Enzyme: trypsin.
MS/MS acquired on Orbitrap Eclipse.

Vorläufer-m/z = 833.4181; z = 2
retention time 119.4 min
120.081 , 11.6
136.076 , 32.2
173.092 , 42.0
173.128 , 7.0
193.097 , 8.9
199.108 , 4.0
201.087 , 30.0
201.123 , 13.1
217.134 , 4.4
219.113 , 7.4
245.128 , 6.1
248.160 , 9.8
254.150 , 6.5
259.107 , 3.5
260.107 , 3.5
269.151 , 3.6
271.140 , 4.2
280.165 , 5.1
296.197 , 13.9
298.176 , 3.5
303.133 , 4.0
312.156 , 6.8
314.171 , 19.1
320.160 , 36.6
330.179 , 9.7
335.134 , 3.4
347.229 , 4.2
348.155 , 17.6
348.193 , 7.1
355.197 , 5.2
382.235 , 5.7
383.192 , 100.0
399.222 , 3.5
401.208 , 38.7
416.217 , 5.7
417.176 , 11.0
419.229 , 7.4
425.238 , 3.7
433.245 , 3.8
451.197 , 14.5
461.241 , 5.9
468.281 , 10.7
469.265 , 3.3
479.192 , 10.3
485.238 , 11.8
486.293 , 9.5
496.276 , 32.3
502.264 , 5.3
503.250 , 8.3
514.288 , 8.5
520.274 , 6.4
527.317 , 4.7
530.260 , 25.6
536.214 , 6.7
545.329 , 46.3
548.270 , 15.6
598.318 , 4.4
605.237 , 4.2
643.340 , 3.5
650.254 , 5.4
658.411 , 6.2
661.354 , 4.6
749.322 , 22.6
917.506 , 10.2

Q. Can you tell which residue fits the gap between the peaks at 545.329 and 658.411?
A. Peak-to-peak difference 113.082; matches leucine or isoleucine (L/I), residue mass 113.084.

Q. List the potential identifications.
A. [Gln->pyro-Glu]-QFGYGNVMQIPTVTK
Est. probability: 99%

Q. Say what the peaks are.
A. 120.081 is F immonium, 136.076 is Y immonium, 248.160 is y(2), 259.107 is b(2), 271.140 is internal GNV, 280.165 is internal PTV-H2O, 298.176 is internal PTV, 335.134 is internal YGN, 347.229 is y(3), 399.222 is internal PTVT, 451.197 is a(4), 479.192 is b(4), 527.317 is y(5)-H2O, 536.214 is b(5), 545.329 is y(5), 650.254 is b(6), 658.411 is y(6), 749.322 is b(7), 917.506 is y(8)